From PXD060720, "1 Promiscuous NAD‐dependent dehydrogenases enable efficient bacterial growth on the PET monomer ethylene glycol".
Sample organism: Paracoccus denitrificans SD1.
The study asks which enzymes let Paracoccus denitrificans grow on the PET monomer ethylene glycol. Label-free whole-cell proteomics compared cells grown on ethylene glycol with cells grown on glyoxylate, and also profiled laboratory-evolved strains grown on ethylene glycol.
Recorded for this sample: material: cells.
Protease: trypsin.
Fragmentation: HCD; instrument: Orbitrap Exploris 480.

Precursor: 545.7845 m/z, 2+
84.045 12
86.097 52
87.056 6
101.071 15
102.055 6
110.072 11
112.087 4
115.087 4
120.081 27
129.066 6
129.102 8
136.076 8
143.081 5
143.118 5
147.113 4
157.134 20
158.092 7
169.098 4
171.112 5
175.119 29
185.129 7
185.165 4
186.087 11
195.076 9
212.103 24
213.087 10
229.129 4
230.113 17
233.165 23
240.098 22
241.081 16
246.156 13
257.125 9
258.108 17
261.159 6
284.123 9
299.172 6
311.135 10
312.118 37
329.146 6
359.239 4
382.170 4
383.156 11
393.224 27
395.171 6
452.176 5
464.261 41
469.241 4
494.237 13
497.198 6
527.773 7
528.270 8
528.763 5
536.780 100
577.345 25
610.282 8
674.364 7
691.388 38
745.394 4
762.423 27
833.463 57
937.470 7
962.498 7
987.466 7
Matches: {"QEAANLAFAR": 0.99}
Formula: C47H75N15O15
Theoretical neutral mass: 1089.5567 Da
Precursor error: -2.1 ppm
Matched intensity: 78%
Cleavages seen: 9 of 9
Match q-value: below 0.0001
Source protein: Glycine--tRNA ligase beta subunit (glyS, A1AZF8)
Taxon: Paracoccus denitrificans
Precursor neutral mass: 1089.554 Da
Residues whose order the peaks leave open: none
Annotation:
mz,ion
536.78,prec-H2O++
833.46,y8
86.10,immonium L/I
464.26,y4
691.39,y6
312.12,b3-NH3
175.12,y1
762.42,y7
120.08,immonium F
393.22,y3
577.35,y5
240.10,b2-H2O
157.13,int(LA-CO)
230.11,a2
258.11,b2
241.08,b2-NH3
101.07,a1
246.16,y2
84.05,immonium E-H2O
186.09,int(AN)
383.16,b4-NH3
311.14,b3-H2O
257.13,int(AAN)
610.28,b6-NH3
185.13,int(LA)
158.09,y1-NH3
674.36,y6-NH3
962.50,y9
329.15,b3
102.06,immonium E
299.17,int(ANL)
87.06,immonium N
497.20,b5-NH3
143.08,int(AA)
112.09,immonium R-NH3
382.17,b4-H2O
745.39,y7-NH3
229.13,y2-NH3
115.09,int(AA-CO)